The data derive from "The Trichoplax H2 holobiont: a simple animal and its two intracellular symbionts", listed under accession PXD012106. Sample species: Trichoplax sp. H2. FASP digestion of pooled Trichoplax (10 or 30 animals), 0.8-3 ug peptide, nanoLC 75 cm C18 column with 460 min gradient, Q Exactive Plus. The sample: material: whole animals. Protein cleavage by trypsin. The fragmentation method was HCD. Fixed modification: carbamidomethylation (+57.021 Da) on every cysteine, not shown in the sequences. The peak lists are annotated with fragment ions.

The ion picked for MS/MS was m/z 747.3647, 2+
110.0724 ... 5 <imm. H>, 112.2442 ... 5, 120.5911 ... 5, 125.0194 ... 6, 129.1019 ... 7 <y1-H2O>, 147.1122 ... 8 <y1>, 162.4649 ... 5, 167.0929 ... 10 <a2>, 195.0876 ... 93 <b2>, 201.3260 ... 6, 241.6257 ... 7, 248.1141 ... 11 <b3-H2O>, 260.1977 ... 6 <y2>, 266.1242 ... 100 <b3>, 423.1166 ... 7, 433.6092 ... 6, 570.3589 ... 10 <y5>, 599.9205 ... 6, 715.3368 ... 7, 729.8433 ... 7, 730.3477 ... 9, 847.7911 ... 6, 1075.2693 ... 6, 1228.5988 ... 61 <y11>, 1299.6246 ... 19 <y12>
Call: GHAPETSDEPVNLK
Probability: 90%
PTMs: none
Precursor error: -0.6 ppm
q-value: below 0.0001
Protein: Caveolin (TRIADDRAFT_56887, B3RWV2)
Location: 7-20
Precursor neutral mass: 1492.715 Da
Residues whose order the peaks leave open: G1-H2, P4-E9, P10-N12